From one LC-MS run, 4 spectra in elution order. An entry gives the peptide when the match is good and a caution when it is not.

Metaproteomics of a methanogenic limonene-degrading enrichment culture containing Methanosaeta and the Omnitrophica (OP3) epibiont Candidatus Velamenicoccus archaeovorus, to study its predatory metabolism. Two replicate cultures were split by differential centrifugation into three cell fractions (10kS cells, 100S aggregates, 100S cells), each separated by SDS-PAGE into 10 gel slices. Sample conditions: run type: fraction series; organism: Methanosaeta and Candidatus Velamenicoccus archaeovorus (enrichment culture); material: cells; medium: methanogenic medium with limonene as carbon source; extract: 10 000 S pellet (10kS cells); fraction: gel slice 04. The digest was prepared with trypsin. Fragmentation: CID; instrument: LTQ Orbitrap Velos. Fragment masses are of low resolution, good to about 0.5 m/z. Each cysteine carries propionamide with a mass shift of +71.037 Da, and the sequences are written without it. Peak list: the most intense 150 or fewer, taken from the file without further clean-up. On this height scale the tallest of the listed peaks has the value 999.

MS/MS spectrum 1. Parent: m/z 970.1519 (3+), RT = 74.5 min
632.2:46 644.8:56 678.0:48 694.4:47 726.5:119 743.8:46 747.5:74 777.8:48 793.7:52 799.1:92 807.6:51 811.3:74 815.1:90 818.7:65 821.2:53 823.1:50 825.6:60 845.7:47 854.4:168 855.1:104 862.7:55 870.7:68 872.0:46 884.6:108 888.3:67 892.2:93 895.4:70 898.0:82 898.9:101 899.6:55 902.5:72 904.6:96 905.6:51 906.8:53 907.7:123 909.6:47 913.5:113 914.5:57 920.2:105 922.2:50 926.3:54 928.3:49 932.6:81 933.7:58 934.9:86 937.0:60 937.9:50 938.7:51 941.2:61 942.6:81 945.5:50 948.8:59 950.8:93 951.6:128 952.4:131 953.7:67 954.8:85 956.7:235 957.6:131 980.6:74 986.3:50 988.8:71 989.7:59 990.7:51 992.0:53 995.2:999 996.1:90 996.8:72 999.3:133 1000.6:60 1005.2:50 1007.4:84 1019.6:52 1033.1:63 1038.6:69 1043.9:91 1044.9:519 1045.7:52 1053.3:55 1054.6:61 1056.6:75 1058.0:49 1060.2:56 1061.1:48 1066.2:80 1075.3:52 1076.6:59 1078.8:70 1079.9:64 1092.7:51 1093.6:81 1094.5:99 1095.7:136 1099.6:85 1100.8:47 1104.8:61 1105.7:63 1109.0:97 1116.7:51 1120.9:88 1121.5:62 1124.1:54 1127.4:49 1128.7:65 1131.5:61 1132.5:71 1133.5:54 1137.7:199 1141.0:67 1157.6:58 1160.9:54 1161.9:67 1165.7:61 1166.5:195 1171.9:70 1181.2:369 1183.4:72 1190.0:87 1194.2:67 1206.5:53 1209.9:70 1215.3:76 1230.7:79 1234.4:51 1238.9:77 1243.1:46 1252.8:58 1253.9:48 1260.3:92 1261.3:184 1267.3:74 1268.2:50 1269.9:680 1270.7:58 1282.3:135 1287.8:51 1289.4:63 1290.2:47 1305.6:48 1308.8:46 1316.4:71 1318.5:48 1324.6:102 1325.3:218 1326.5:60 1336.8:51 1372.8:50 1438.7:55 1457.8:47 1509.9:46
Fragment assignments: 1166.5 -> y(10), 884.6 -> y(16)²⁺, 956.7 -> y(18)²⁺, 1007.4 -> y(19)²⁺, 1269.9 -> y(24)²⁺, 1457.8 -> b(15), 815.1 -> b(17)²⁺, 1260.3 -> b(25)²⁺, 1094.5 -> b(22)-H2O²⁺
Peptide call: NAALPTVDLTGSFGLNGLGEDYQNALEK at M+1
Posterior probability: 25%
Alternatives: NAALPTVDLTGSFGLN[+0.9840]GLGEDYQNALEK (10%)

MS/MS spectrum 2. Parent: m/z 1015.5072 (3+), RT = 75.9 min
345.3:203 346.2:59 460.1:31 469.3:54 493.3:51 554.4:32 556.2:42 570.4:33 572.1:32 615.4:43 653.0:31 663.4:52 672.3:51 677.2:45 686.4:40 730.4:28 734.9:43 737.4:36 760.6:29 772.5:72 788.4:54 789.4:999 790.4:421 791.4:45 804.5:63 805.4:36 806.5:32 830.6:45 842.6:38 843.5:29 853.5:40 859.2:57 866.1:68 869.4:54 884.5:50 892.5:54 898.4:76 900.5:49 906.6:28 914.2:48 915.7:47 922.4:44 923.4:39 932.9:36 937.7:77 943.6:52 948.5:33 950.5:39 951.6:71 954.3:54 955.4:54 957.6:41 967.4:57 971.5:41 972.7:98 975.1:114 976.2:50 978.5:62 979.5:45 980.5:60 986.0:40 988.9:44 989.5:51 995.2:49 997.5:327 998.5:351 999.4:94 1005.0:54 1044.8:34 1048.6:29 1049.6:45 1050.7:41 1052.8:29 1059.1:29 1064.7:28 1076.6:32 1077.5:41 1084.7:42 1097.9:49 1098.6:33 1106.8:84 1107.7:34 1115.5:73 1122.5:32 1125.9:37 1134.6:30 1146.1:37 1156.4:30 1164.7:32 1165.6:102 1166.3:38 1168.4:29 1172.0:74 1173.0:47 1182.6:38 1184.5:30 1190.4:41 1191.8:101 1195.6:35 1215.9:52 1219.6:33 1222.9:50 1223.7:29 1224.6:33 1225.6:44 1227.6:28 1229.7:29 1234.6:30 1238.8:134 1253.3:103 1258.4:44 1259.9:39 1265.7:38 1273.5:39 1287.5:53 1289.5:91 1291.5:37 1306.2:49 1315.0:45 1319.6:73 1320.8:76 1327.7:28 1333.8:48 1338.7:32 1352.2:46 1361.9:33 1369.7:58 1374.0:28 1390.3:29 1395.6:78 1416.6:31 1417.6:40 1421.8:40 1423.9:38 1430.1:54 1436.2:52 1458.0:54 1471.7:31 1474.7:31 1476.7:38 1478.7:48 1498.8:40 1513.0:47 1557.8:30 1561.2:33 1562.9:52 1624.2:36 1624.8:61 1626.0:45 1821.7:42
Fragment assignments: no ion series assigned
Peptide call: no reliable match

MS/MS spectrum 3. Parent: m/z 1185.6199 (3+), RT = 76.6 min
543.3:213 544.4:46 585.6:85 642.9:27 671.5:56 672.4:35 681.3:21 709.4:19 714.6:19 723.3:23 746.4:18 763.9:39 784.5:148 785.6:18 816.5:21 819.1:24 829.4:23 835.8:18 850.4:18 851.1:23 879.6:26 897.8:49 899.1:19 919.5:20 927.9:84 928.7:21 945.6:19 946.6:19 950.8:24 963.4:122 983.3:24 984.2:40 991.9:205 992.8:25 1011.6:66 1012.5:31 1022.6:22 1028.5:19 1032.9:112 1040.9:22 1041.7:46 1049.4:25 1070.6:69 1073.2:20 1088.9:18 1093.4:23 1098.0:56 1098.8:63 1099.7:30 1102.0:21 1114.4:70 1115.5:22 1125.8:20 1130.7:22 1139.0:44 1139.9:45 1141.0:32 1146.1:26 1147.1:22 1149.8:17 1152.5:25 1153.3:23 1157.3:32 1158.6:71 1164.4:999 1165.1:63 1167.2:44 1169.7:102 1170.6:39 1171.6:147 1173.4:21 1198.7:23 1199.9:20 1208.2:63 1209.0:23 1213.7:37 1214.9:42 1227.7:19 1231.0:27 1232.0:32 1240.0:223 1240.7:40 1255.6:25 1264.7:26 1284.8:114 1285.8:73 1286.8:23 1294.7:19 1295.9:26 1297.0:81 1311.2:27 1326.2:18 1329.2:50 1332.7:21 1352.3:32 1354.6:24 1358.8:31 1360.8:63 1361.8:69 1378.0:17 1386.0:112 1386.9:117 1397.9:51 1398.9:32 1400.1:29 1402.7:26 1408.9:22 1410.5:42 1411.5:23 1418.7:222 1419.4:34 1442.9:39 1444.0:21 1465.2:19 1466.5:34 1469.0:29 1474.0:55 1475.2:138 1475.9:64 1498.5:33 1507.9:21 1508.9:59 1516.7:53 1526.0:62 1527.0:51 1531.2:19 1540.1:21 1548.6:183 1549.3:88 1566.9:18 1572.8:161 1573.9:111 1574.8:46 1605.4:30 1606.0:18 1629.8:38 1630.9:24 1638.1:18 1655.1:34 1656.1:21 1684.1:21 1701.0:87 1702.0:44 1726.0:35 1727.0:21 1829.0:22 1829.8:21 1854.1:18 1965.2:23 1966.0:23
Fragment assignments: 543.3 -> y(5), 671.5 -> y(6), 784.5 -> y(7), 927.9 -> y(19)²⁺, 991.9 -> y(21)²⁺, 1041.7 -> y(22)²⁺, 1171.6 -> y(24)²⁺, 1240.0 -> y(25)²⁺, 1297.0 -> y(26)²⁺, 1418.7 -> y(28)²⁺, 1475.2 -> y(29)²⁺, 1548.6 -> y(30)²⁺, 1605.4 -> y(31)²⁺, 963.4 -> b(8), 1213.7 -> b(10), 1572.8 -> b(13), 1629.8 -> b(14), 1701.0 -> b(15), 1829.0 -> b(17), 1386.0 -> b(27)²⁺, 1032.9 -> y(30)³⁺ or y(22)-H2O²⁺, 544.4 -> y(5) isotope, 785.6 -> y(7) isotope, 1573.9 -> b(13) isotope, 1630.9 -> b(14) isotope, 1702.0 -> b(15) isotope
Peptide call: DVMIFIDELHM[+15.9949]LVGAGAAEGAIDASN[+0.9840]ILKPALSR
Posterior probability: 80%
Alternatives: DVMIFIDELHM[+15.9949]LVGAGAAEGAIDASNILKPALSR at M+1 (10%)

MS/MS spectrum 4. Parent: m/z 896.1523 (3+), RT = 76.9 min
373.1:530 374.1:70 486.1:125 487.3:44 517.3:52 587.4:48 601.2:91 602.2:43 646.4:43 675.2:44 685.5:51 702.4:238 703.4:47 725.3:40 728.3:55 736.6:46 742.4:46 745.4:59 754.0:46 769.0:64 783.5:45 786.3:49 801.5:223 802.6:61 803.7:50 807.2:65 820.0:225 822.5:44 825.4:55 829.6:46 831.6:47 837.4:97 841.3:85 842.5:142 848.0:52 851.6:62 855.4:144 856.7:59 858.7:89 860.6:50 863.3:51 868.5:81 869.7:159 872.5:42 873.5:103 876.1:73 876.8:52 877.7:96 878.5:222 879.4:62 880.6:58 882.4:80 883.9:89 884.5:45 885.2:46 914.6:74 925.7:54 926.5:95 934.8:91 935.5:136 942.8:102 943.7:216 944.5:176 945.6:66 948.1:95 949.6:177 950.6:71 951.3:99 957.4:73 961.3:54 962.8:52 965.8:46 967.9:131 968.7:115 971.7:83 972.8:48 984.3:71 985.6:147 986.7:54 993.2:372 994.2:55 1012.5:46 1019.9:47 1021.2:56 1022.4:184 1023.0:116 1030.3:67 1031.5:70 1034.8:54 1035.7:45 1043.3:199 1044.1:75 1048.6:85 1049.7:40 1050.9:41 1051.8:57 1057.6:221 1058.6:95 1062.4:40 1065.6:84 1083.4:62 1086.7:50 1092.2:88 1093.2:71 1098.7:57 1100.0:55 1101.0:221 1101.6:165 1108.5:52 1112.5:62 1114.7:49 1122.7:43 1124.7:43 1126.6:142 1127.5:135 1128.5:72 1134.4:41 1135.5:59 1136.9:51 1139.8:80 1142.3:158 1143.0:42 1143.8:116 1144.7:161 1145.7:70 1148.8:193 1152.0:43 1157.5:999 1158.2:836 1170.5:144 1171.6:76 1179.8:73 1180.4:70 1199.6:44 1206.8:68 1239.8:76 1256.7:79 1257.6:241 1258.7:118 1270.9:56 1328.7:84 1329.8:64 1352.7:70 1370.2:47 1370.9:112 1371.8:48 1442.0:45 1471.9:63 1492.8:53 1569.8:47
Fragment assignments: 373.1 -> y(3), 601.2 -> y(5), 702.4 -> y(6), 801.5 -> y(7), 914.6 -> y(8), 985.6 -> y(9), 1114.7 -> y(10), 1086.7 -> y(21)²⁺, 873.5 -> b(9), 1031.5 -> b(11), 1144.7 -> b(12), 1257.6 -> b(13), 1370.9 -> b(14), 1471.9 -> b(15), 943.7 -> b(19)²⁺, 993.2 -> b(20)²⁺, 1157.5 -> b(23)²⁺, 783.5 -> y(7)-H2O, 742.4 -> b(8)-H2O, 855.4 -> b(9)-H2O, 926.5 -> b(10)-H2O, 1126.6 -> b(12)-H2O, 842.5 -> b(17)-H2O²⁺, 934.8 -> b(19)-H2O²⁺, 1092.2 -> b(22)-H2O²⁺, 1148.8 -> b(23)-H2O²⁺, 374.1 -> y(3) isotope, 602.2 -> y(5) isotope, 703.4 -> y(6) isotope, 802.6 -> y(7) isotope, 986.7 -> y(9) isotope, 1145.7 -> b(12) isotope, 1258.7 -> b(13) isotope, 1371.8 -> b(14) isotope
Peptide call: SALQN[+0.9840]ASSIASLLLTTEALVTDIPEK
Posterior probability: 75%
Alternatives: SALQ[+0.9840]NASSIASLLLTTEALVTDIPEK (20%)